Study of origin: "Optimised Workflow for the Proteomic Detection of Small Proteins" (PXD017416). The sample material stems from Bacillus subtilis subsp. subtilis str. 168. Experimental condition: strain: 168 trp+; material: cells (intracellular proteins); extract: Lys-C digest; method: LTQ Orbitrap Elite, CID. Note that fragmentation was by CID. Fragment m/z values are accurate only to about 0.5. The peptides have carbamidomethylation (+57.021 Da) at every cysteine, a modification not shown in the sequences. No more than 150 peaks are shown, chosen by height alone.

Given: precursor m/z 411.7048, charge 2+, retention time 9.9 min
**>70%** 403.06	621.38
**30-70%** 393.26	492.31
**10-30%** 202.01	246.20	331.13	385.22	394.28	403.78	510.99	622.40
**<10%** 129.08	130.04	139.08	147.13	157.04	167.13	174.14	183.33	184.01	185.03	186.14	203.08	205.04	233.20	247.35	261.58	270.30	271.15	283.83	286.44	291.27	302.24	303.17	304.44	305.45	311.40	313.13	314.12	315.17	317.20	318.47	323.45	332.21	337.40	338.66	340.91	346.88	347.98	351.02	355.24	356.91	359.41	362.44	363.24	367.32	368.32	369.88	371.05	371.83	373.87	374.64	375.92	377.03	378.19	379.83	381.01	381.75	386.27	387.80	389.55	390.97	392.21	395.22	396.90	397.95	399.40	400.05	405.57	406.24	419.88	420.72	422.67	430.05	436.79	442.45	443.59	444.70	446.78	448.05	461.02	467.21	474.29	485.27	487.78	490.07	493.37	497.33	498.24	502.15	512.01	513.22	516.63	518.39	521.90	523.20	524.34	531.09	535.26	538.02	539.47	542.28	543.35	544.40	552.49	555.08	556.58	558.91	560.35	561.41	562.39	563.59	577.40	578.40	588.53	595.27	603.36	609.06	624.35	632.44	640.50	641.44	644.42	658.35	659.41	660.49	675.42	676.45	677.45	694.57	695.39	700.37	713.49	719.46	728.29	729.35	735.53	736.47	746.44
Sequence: SNEVM(ox)VK
Confidence in the match: almost certain
Mods: oxidation on M5
Theoretical neutral mass: 821.3953 Da
Error: -0.3 ppm
Intensity explained: 58%
Bond coverage: 5 of 6
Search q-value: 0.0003
Protein's organism: Bacillus subtilis
Precursor neutral mass: 821.395 Da
Stretches of unproven order: S1-N2
Peak identities:
y_1: 147.13
y_2: 246.20
y_3: 393.26
y_4: 492.31
y_5: 621.38
b_2: 202.01
b_3: 331.13
b_5: 577.40
b_6: 676.45
y_5-H2O: 603.36
b_2-NH3: 185.03
b_3-NH3: 314.12
b_6-NH3: 659.41
prec-H2O^2: 403.06
y_4+i: 493.37
b_5+i: 578.40
y_5+i: 622.40
b_6-NH3+i: 660.49
b_6+i: 677.45